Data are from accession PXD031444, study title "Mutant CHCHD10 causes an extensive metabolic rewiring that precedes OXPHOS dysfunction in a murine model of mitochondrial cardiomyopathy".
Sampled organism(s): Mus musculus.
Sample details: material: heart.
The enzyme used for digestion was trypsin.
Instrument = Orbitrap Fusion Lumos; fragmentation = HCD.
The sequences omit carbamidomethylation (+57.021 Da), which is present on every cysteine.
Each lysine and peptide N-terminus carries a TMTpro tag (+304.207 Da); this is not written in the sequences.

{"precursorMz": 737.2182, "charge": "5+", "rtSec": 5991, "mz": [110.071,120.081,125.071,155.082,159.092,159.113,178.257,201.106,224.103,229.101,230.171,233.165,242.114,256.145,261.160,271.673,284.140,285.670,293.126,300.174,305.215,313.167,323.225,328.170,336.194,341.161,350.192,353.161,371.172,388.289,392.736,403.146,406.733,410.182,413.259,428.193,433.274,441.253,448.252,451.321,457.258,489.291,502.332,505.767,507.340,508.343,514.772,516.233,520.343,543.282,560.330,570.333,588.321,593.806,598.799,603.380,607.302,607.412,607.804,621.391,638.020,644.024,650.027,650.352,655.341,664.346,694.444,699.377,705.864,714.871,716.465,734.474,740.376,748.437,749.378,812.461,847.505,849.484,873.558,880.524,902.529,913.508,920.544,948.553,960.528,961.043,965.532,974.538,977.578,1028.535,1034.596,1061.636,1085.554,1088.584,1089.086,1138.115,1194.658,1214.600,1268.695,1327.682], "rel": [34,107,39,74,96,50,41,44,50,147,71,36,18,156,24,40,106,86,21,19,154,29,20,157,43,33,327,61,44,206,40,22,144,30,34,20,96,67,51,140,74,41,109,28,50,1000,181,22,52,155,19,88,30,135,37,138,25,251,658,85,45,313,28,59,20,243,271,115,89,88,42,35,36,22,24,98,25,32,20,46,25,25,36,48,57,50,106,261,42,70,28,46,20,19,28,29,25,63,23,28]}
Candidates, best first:
- QHEITDGEITSKPMVLFLGPWSVGK 99%
Theoretical neutral mass: 3681.0422 Da
Precursor mass error: +3.4 ppm
Explained intensity: 79%
Backbone bonds with an ion: 21 of 24
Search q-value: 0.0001
Protein's organism: Mus musculus
Measured neutral mass: 3681.055 Da
Order taken from the database: S11-K12, P13-M14, F17-L18
Peaks accounted for:
y2 508.343
b8^2+ 607.804
b3^2+ 350.192
y4 694.444
b12^2+ 974.538
y3 607.412
b9^2+ 664.346
b6^2+ 514.772
internal PMV 328.170
internal PW-CO 256.145
b7^2+ 543.282
tag ion 305.215
internal PM 229.101
b4^2+ 406.733
y1 451.321
internal TSK-H2O 603.380
b3 699.377
internal SK-H2O 502.332
immonium F 120.081
internal PW 284.140
b12-H2O^2+ 965.532
b4 812.461
immonium W 159.092
b1 433.274
b10-H2O^2+ 705.864
b10^2+ 714.871
b2 570.333
b2^2+ 285.670
internal TSK 621.391
internal GP 155.082
b5^2+ 457.258
b6 1028.535
internal PMVL 441.253
b8 1214.600
internal PWS-H2O 353.161
internal SK 520.343
b5-H2O^2+ 448.252
y5 880.524
internal PM-CO 201.106
internal PWS 371.172
y6 977.578
y6^2+ 489.291
b8-H2O^2+ 598.799
internal LF-CO 233.165
internal ITSK 734.474
immonium H 110.071
internal GPW 341.161
internal PMVLF 588.321
b15^2+ 1138.115
b14^2+ M+1 1089.086
b12^3+ 650.027
b9 1327.682
b6-H2O^2+ 505.767
y7 1034.596
b5 913.508
b16^2+ 1194.658
internal LF 261.160
b11-H2O^2+ 749.378
internal SKPM 748.437
internal TDGE 403.146
b9-H2O^2+ 655.341
b7 1085.554
internal GPWS 428.193
b14^2+ 1088.584